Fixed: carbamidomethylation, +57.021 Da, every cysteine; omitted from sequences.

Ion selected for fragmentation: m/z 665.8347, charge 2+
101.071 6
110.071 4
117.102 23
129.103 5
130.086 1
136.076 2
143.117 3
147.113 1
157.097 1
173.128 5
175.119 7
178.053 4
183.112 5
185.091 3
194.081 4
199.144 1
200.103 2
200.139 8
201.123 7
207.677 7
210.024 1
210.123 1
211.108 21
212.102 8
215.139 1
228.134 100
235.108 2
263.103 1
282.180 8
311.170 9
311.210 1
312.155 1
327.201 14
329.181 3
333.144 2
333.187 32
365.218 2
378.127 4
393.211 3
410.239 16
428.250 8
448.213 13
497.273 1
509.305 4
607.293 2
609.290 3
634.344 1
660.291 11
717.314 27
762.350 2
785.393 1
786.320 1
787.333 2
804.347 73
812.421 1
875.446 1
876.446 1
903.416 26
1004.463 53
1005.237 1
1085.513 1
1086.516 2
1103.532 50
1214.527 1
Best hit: VQVTVSGPDDGTR (99%)
Mods: none
Formula: C54H91N17O22
Mass error: +1.8 ppm
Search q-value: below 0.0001
From protein: 6-deoxyerythronolide-B synthase (RAM_03170, A0A9R0NR77)
Location: 991-1003
Taxon: Amycolatopsis mediterranei
Observed mass: 1329.655 Da
Identified fragments:
101.071 6 imm. Q
110.071 4 n/a
117.102 23 n/a
129.103 5 n/a
130.086 1 n/a
136.076 2 n/a
143.117 3 n/a
147.113 1 n/a
157.097 1 n/a
173.128 5 int VT-CO
175.119 7 y_1
178.053 4 n/a
183.112 5 int VT-H2O
185.091 3 n/a
194.081 4 n/a
199.144 1 n/a
200.103 2 n/a
200.139 8 a_2
201.123 7 int VT
207.677 7 n/a
210.024 1 n/a
210.123 1 b_2-H2O
211.108 21 b_2-NH3
212.102 8 n/a
215.139 1 n/a
228.134 100 b_2
235.108 2 n/a
263.103 1 n/a
282.180 8 n/a
311.170 9 int QVT-H2O
311.210 1 n/a
312.155 1 n/a
327.201 14 b_3
329.181 3 int QVT
333.144 2 n/a
333.187 32 y_3
365.218 2 n/a
378.127 4 n/a
393.211 3 n/a
410.239 16 b_4-H2O
428.250 8 b_4
448.213 13 y_4
497.273 1 n/a
509.305 4 b_5-H2O
607.293 2 y_12-H2O 2+
609.290 3 n/a
634.344 1 n/a
660.291 11 y_6
717.314 27 y_7
762.350 2 n/a
785.393 1 n/a
786.320 1 n/a
787.333 2 n/a
804.347 73 y_8
812.421 1 n/a
875.446 1 n/a
876.446 1 n/a
903.416 26 y_9
1004.463 53 y_10
1005.237 1 n/a
1085.513 1 y_11-H2O
1086.516 2 y_11-H2O 13C
1103.532 50 y_11
1214.527 1 n/a

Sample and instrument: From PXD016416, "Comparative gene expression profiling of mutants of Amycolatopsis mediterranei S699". Species: Amycolatopsis mediterranei S699. The sample: material: cells. Digestion of the proteins employed trypsin. The instrument was Q Exactive.